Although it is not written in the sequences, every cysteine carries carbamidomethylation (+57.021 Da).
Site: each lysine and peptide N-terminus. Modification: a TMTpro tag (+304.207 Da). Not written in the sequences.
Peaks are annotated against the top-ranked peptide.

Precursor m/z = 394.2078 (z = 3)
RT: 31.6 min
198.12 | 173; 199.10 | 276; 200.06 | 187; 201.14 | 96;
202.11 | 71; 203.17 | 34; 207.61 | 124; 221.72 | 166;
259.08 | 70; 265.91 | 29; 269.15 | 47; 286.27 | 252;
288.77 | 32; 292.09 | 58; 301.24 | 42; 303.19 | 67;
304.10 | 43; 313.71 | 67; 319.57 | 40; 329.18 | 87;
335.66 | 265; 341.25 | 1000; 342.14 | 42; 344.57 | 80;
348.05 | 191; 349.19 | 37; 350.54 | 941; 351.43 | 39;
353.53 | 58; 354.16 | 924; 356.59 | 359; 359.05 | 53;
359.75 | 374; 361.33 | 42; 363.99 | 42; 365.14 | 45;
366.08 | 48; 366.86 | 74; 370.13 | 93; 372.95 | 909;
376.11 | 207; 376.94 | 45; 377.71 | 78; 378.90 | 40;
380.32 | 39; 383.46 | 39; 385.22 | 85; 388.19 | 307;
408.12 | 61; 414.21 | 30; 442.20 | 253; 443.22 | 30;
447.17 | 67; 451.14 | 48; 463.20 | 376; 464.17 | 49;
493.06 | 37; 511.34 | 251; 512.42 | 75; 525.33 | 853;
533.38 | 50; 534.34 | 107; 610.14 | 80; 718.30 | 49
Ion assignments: 269.15 -> y2, 366.08 -> y3, 463.20 -> y4, 610.14 -> y5, 370.13 -> y6^2, 442.20 -> b1, 221.72 -> b1^2, 286.27 -> b2^2, 718.30 -> b3, 359.75 -> b3^2, 525.33 -> b6^2, 350.54 -> b6^3, 388.19 -> precursor-H2O^3, 443.22 -> b1+i, 464.17 -> y4+i
Proposed peptide: HEM(+15.99)PPHI
Estimated confidence: high, 99%
Theoretical neutral mass: 1179.6031 Da
Mass error: -1.3 ppm
Backbone bonds with an ion: 6 of 6
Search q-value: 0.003
Measured neutral mass: 1179.602 Da
Cleavage: one end was not made by the enzyme

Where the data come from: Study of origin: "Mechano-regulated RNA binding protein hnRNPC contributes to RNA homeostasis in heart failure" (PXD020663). Sample species: Homo sapiens. Cleaved with trypsin. Spectra from Orbitrap Fusion Lumos, fragmentation method CID. Fragment tolerance: 0.5 m/z.